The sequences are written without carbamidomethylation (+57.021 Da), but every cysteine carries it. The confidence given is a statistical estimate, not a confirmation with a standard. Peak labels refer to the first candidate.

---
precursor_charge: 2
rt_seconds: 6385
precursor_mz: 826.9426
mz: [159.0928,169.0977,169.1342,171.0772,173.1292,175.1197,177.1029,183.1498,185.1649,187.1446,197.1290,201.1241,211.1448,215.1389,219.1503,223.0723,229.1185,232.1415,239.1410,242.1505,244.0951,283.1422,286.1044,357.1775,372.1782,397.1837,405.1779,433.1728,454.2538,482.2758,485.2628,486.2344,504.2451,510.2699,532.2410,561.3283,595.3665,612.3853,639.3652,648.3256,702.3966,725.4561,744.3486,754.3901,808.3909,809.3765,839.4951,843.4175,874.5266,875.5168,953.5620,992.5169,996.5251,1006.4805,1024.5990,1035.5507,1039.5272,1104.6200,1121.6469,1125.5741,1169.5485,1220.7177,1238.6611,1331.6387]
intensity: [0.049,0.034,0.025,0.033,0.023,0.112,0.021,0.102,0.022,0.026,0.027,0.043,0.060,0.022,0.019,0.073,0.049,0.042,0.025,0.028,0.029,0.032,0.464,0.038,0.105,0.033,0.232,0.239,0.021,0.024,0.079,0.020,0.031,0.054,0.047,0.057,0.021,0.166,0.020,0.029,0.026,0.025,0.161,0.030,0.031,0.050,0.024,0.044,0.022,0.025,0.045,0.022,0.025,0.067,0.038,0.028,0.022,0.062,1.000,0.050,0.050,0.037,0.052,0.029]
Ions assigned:
169.10 int PA
169.13 int VP-CO
171.08 b2
175.12 y1
183.15 int LP-CO
197.13 int VP
211.14 int LP
232.14 y2
283.14 int PAN
286.10 b3
397.18 int PANN
405.18 a4
433.17 b4
504.25 a5
510.27 int PANNL
532.24 b5
561.33 y11++
612.39 y6
953.56 y9
1024.60 y10
1104.62 y11-NH3
1121.65 y11
1220.72 y12
Top candidate: [+26.0157]-SGDFVPANNLPLGLGR [90%]
Modified residues: an acetaldehyde adduct on the N-terminus
Calculated mass: 1651.8682 Da
Mass error: +1.5 ppm
Intensity explained: 65%
Backbone bonds with an ion: 9 of 15
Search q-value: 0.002
Observed mass: 1651.871 Da
Residues whose order the peaks leave open: S1-G2, N8-L10, P11-L14

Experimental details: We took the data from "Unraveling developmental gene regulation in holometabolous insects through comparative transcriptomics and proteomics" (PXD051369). The biological source of the sample is Bombyx mori. Experimental condition: material: whole animal; time: pupa, day 3 post-pupation; stage: pupa. The digestion used trypsin. Recorded with HCD fragmentation (instrument: Orbitrap Exploris 480).